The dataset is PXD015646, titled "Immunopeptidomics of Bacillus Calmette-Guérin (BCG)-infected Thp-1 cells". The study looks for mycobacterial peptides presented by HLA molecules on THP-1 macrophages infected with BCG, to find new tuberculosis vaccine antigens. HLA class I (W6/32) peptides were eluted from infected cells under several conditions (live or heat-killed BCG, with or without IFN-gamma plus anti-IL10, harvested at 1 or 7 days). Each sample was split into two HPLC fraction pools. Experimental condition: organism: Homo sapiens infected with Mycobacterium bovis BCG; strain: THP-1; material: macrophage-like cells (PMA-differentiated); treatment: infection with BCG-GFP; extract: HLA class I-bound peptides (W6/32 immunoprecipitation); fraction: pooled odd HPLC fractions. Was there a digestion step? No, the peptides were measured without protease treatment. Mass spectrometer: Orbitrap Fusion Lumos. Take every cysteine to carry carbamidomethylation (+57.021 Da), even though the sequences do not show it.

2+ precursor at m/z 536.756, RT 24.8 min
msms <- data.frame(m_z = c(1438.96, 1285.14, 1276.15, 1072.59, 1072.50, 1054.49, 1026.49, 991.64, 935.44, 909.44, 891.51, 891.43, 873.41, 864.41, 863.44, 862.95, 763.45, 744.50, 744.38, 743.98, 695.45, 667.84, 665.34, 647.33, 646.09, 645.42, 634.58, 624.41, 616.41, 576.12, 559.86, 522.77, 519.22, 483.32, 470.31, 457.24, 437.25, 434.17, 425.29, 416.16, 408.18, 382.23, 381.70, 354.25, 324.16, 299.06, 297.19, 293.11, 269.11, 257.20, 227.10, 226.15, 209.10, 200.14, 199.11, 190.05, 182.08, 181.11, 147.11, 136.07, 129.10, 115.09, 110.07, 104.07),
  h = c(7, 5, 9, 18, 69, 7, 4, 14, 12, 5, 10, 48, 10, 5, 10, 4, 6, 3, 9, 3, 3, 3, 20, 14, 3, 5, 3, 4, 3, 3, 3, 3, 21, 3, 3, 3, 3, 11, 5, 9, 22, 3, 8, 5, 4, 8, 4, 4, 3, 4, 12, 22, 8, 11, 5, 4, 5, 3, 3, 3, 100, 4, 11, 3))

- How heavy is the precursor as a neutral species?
  The m/z less the proton mass (1.00728), all multiplied by 2, is 1071.497 Da.

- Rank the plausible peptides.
  HAKSGPSPEY (0.99)

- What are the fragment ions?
  110.07 H immonium
136.07 Y immonium
181.11 a2
182.08 y1
209.10 b2
293.11 y2-18
324.16 b7-18^2+
381.70 b8^2+
408.18 y3
647.33 b7-18
665.34 b7
744.38 b8-18
863.44 a9
864.41 y8
873.41 b9-18
891.43 b9
935.44 y9
1072.50 precursor